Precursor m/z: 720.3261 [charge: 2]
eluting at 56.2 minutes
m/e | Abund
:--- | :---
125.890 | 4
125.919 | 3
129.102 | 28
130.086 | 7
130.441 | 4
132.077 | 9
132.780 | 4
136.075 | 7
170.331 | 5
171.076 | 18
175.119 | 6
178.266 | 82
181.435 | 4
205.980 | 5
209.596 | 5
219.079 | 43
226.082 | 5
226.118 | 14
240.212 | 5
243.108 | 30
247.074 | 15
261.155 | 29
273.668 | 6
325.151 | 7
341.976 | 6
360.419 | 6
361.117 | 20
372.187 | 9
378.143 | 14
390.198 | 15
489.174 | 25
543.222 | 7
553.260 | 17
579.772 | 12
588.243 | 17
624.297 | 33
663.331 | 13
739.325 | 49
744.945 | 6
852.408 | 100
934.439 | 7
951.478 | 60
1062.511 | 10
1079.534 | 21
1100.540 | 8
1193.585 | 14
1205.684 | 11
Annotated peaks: 261.155 y2 | 390.198 y3 | 553.260 y4 | 624.297 y5 | 739.325 y6 | 852.408 y7 | 951.478 y8 | 1079.534 y9 | 1193.585 y10 | 247.074 b2 | 361.117 b3 | 489.174 b4 | 588.243 b5 | 129.102 y1-H2O | 130.086 y1-NH3 | 372.187 y3-H2O | 1062.511 y9-NH3 | 219.079 a2 | 243.108 int(NQ) | 136.075 imm(Y)
Match: DMNQVLDAYENK
Est. probability: 99%
PTMs: none
Elemental formula: C60H94N16O23S
Error: -1.5 ppm
Explained intensity: 66%
Protein: Tryptophan--tRNA ligase, cytoplasmic (WARS1, A0A096NJR9)
Protein positions: 146-157
Order taken from the database: D1-M2, N11-K12

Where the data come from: Experimental condition: organism: Papio (baboon). Peptides were generated by digestion with trypsin. Instrument: Orbitrap Fusion Lumos, HCD.